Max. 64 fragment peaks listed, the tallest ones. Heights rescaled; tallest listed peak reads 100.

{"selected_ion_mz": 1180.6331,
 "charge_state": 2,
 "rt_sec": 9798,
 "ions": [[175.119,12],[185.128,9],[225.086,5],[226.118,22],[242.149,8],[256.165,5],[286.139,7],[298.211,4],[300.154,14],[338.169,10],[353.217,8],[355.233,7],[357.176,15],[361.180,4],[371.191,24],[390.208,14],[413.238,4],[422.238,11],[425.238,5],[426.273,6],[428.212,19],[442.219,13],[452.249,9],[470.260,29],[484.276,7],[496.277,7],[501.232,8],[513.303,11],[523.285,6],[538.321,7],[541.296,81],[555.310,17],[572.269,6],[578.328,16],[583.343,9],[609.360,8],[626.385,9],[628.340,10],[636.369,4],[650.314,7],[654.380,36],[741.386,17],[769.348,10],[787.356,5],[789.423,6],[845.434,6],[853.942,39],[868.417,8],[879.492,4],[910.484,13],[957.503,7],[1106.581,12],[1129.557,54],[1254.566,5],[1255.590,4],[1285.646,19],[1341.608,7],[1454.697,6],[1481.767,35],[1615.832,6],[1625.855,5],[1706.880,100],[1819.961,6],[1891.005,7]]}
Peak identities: 175.119 is y1; 390.208 is y3; 789.423 is y7; 1129.557 is y10; 1285.646 is y12; 1481.767 is y14; 741.386 is y14++; 1706.880 is y16; 853.942 is y16++; 1819.961 is y17; 910.484 is y17++; 1891.005 is y18; 185.128 is b2; 300.154 is b3; 371.191 is b4; 470.260 is b5; 541.296 is b6; 654.380 is b7; 879.492 is b9; 845.434 is y16-NH3++; 452.249 is b5-H2O; 523.285 is b6-H2O; 636.369 is b7-H2O; 513.303 is a6; 626.385 is a7; 226.118 is PQ internal; 242.149 is AVA internal; 256.165 is VGV internal; 286.139 is DAV internal; 353.217 is PVGV internal; 355.233 is AVAL internal; 357.176 is DAVA internal; 422.238 is PQPV internal; 578.328 is PQPVGV internal
Likeliest peptide: ALDAVALPQPVGVPNESQALSQR 99%
Mods: none | Mass error: +0.9 ppm | Share of listed intensity explained: 74% | Backbone bonds with an ion: 12 of 22 | Protein: Progesterone receptor (PGR, P06401) | Residues: 650-672 | Residues whose order the peaks leave open: A1-L2, P8-Q9, P10-V11, G12-V13, P14-E16, S17-L20, S21-Q22

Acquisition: This one is from Homo sapiens. Sample details: material: breast tumour tissue (FFPE) spiked with super-SILAC mix. Digest: trypsin. Which fragmentation method? HCD.